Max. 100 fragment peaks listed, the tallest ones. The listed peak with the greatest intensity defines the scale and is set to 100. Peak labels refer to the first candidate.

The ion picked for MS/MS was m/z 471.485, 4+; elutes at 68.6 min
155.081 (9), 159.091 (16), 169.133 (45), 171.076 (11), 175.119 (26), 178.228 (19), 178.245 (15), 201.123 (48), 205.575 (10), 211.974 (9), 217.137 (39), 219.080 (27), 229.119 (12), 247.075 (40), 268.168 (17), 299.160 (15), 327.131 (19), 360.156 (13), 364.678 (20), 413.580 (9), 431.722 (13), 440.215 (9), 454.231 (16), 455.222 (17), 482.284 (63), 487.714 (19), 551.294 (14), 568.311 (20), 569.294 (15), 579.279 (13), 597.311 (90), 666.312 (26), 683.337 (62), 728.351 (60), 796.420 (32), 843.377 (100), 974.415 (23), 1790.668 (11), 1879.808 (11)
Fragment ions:
- 175.12: y1
- 482.28: y4
- 597.31: y5
- 299.16: y5^2+
- 728.35: y6
- 364.68: y6^2+
- 843.38: y7
- 974.42: y8
- 487.71: y8^2+
- 229.12: b2
- 569.29: b5
- 683.34: b6
- 796.42: b7
- 666.31: b6-17
- 201.12: a2
- 219.08: internal MD-28
- 247.08: internal MD
- 327.13: internal PDN
- 360.16: internal LMD
- 440.22: internal PDNI
- 455.22: internal KPDN
Suggested sequence: DIKPDNILMDMN(deam)GHIR
Confidence in the match: secure, 99%
Not ruled out: nothing close
Mods: deamidation on N12 | Theoretical neutral mass: 1881.9077 Da | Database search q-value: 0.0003 | Precursor neutral mass: 1881.911 Da

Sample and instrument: The sample was sourced from Mus musculus. Sample conditions: strain: C57; material: sensorimotor cortex homogenate; treatment: alpha-synuclein preformed fibrils; time: 3 months post-injection; extract: phosphopeptide enrichment (PolyMAC). Cleaved with trypsin. Instrument: Orbitrap Fusion Lumos; fragmentation: HCD.